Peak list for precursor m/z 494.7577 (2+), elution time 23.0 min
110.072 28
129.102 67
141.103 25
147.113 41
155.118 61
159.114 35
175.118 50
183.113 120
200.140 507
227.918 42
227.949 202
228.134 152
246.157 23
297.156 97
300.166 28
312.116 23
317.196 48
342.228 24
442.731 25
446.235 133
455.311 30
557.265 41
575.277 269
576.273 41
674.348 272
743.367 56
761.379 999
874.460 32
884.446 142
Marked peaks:
175.12,y1
200.14,a2
228.13,b2
246.16,y2
297.16,b3-H2O
300.17,y3-NH3
317.20,y3
446.24,y4
557.27,y5-H2O
575.28,y5
674.35,y6
743.37,b7
761.38,y7
874.46,y8
Candidates:
1) NLSVEEAAR (high)
PTMs: none; Error: +2.3 ppm; Bonds covered: 8 of 8; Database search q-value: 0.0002; Neutral mass: 987.501 Da; Order not fixed by the main ion series: none

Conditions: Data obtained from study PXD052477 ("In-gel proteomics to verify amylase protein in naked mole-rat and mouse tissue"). Species in the dataset: Mus musculus and Heterocephalus glaber. The study asks how naked mole-rat hearts handle glycogen under anoxia and whether amylase protein is present in naked mole-rat and mouse organs. Heart, liver and brain homogenates from both species were separated by SDS-PAGE, and bands in the expected amylase size ranges were excised and analysed by proteomics to verify amylase. enzyme=trypsin. These are HCD spectra acquired on Orbitrap Exploris 480.